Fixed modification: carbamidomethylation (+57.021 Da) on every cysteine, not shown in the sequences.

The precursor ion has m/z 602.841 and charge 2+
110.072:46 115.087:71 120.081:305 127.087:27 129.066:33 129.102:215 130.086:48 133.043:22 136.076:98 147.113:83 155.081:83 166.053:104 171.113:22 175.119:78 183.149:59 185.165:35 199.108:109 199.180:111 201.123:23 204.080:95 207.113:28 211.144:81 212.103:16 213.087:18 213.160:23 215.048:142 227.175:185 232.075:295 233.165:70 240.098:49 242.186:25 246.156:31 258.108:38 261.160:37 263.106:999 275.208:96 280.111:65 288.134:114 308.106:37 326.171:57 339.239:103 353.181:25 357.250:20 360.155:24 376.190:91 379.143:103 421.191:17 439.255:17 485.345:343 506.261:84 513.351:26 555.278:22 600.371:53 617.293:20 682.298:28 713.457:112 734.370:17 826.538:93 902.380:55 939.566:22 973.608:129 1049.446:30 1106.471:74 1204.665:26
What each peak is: 147.113 -> y(1) +K | 275.208 -> y(2) +K | 485.345 -> y(4) +PL | 600.371 -> y(5) +D | 713.457 -> y(6) +I | 826.538 -> y(7) +I | 973.608 -> y(8) +F | 232.075 -> b(2) +AC | 379.143 -> b(3) +F | 129.102 -> y(1)-H2O | 130.086 -> y(1)-NH3 | 204.080 -> a(2) | 326.171 -> int IDP | 339.239 -> int PLK | 421.191 -> int CFI | 439.255 -> int IIDP | 120.081 -> immonium F | 133.043 -> immonium C(cam)
Top candidate: ACFIIDPLKK
Assignment confidence: 99%
Mods: only the fixed ones; Elemental formula: C56H93N13O14S; Calculated monoisotopic mass: 1203.6686 Da; Matched intensity: 39%; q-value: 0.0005; Taxon: Spodoptera frugiperda; Residues the ladder does not order: A1-C2, P7-L8

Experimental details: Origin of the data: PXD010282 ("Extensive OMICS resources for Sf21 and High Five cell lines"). Species listed for the study: Spodoptera frugiperda and Trichoplusia ni. Sample conditions: strain: Sf21; material: cells; extract: tryptic peptides, high pH reversed-phase prefractionated; method: MaxQuant Andromeda peak list, HCD FTMS. Digested with trypsin. Peaks come from MaxQuant's processed lists, in which most multiply charged fragments are given as 1+.